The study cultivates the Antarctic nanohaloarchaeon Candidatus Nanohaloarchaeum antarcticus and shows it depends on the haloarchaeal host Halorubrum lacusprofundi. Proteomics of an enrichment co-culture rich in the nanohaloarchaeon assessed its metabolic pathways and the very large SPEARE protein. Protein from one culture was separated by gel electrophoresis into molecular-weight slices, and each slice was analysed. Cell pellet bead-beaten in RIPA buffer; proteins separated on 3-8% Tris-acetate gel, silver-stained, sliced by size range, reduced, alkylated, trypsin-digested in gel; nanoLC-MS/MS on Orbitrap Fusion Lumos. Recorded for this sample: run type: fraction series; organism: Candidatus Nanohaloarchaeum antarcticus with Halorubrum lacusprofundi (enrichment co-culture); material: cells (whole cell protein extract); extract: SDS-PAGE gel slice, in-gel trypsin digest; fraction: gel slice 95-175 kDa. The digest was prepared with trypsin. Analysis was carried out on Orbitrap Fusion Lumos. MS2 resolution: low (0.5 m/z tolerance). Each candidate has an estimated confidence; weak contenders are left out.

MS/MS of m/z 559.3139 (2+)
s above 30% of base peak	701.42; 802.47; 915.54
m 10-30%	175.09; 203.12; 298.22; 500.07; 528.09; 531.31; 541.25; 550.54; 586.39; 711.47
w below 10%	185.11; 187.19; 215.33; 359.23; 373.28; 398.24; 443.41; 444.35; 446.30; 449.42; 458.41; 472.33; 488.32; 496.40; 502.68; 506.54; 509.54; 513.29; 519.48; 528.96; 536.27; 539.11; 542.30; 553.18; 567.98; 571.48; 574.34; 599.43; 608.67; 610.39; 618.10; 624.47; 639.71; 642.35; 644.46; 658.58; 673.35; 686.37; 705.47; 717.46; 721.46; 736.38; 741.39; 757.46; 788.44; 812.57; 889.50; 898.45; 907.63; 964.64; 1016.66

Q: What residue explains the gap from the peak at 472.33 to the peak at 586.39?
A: Gap: 114.06 | Match: asparagine (N) | Residue mass: 114.04

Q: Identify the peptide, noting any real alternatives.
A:
  TTLTDNLLAR - 99%

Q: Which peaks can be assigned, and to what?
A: y1 or a2 (175.09), b2-18 (185.11), b2 (203.12), b3-18 (298.22), y3 (359.23), y8^2+ (458.41), y4 (472.33), prec-18^2+ (550.54), y5 (586.39), y6 (701.42), b7-18 (741.39), y7 (802.47), y8-17 (898.45), y8 (915.54), y9 (1016.66)

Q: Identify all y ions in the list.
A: y3, y4, y5, y6, y7, y8 and y9.